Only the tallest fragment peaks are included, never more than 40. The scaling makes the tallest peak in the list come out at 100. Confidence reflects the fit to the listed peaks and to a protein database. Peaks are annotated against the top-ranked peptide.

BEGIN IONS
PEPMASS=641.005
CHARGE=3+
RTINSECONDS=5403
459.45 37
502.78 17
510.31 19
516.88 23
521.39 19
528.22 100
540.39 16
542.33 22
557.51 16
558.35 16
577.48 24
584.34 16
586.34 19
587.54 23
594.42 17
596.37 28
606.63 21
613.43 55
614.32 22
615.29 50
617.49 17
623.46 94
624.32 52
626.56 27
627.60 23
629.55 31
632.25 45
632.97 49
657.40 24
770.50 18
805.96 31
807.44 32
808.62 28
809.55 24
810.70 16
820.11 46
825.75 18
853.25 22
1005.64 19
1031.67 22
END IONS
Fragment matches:
b10(2+)	632.97
y7	820.11
y8(2+)	459.45
b5-H2O	596.37
y6	657.40
y9(2+)	516.88
b9-H2O(2+)	542.33
y5	586.34
b14(2+)	825.75
b8(2+)	502.78
Proposed sequence: KIQMIFQDPYASLNPR, 90%
Molecular formula: C87H137N23O24S; Explained intensity: 23%; Backbone bonds with an ion: 6 of 15; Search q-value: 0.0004; Protein: Oligopeptide ABC transporter, ATP-binding protein (oppF, A0A0H3KBU5); Location: 91-106; Species: Staphylococcus aureus; Precursor neutral mass: 1919.993 Da; Order not fixed by the main ion series: K1-Q7, S12-N14, P15-R16

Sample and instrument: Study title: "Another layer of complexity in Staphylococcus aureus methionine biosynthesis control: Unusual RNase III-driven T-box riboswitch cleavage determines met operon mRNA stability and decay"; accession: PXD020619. This one is from Staphylococcus aureus subsp. aureus str. Newman. Digestion protease: trypsin. Peptide fragmentation: CID. Fragment m/z values are accurate only to about 0.5.